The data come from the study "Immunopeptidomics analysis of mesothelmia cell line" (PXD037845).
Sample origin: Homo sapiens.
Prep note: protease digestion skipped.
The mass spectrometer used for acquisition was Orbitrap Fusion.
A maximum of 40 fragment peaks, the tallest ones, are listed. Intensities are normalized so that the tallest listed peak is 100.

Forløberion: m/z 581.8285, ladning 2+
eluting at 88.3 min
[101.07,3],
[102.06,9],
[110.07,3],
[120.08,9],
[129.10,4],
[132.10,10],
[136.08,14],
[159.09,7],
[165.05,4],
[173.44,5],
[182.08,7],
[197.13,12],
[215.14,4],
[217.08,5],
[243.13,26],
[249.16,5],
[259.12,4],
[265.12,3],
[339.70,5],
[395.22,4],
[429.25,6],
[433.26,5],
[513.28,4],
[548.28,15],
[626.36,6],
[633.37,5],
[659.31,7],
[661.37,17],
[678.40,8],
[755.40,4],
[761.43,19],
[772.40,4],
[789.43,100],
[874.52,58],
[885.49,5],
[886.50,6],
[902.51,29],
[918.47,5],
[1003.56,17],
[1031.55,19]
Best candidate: YIRDLQLEL
Chance of being right: 0.99
Mods: none
Chemical formula: C53H87N13O16
Calculated mass: 1161.6394 Da
From protein: DNA-binding protein inhibitor ID-1 (ID1, P41134)
Position in protein: 101-109
Taxon: Homo sapiens
Observed mass: 1161.642 Da
Order taken from the database: Y1-I2
Peak labels: 789.43 is b6, 874.52 is a7, 902.51 is b7, 243.13 is y2-H2O, 1031.55 is b8, 761.43 is a6, 1003.56 is a8, 661.37 is b5, 548.28 is b4, 136.08 is imm(Y), 132.10 is y1, 102.06 is imm(E), 886.50 is y7, 249.16 is a2, 885.49 is b7-NH3, 633.37 is a5, 433.26 is b3, 513.28 is int RDLQ, 395.22 is b6++, 772.40 is b6-NH3, 101.07 is imm(Q)